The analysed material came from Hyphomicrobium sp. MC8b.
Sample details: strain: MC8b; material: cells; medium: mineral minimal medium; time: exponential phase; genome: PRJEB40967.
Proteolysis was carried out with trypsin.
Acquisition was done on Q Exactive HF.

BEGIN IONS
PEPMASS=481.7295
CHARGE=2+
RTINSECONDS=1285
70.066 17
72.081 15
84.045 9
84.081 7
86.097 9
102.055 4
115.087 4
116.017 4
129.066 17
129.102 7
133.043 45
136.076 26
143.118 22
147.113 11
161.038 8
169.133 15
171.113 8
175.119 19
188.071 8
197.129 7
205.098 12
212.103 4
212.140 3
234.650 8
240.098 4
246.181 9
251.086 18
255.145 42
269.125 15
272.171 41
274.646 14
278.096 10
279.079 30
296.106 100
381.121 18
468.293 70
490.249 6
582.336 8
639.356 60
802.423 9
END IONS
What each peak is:
| m/z | ion |
|---|---|
| 70.066 | imm(P) |
| 72.081 | imm(V) |
| 133.043 | a1 |
| 136.076 | imm(Y) |
| 169.133 | internal PV-CO |
| 175.119 | y1 |
| 197.129 | internal PV |
| 212.103 | internal NP |
| 234.650 | y4^2 |
| 255.145 | y2-NH3 |
| 269.125 | internal GNP |
| 272.171 | y2 |
| 296.106 | a2 |
| 381.121 | b3 |
| 468.293 | y4 |
| 582.336 | y5 |
| 639.356 | y6 |
| 802.423 | y7 |
Best candidate: C[Carbamidomethyl]YGNPVPR
Conf.: 0.99
Modified residues: carbamidomethylation on C1
Elemental formula: C41H63N13O12S
Precursor mass error: +0.5 ppm
Intensity explained: 70%
Backbone bonds with an ion: 6 of 7
From protein: NYN domain-containing protein (SAMN04488557_2760, A0A1I7NQB1)
Residues: 71-78
Neutral mass: 961.444 Da